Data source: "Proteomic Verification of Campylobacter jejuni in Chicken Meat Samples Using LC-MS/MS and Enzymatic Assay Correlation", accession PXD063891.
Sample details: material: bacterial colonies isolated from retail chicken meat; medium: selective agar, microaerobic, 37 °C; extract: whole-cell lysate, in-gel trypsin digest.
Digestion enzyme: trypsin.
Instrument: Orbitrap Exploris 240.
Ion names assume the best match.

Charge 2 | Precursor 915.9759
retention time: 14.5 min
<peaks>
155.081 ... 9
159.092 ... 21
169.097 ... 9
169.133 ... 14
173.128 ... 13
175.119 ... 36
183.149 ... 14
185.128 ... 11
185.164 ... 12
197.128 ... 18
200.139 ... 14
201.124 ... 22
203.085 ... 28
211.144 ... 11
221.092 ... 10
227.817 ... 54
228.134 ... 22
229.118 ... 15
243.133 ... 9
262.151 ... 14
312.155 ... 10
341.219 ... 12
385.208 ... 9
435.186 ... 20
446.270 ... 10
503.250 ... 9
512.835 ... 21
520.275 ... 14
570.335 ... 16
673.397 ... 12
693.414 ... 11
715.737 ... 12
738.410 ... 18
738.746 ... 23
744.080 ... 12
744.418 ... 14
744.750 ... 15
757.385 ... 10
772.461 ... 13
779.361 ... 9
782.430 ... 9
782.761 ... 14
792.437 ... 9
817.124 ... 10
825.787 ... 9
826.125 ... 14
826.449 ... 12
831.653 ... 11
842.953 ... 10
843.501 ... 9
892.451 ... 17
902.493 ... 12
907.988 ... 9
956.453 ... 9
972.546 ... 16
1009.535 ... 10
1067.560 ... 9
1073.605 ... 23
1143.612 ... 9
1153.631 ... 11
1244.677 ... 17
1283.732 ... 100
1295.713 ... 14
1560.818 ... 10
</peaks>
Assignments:
y1+: 175.12
y11+: 1244.68
y8+: 902.49
y4+: 446.27
Match: GDETLATQLVDEIITGR
Match probability: 90%
Elemental formula: C77H131N21O30 | Explained intensity: 7% | Bond coverage: 4 of 16 | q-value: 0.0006 | Measured neutral mass: 1829.937 Da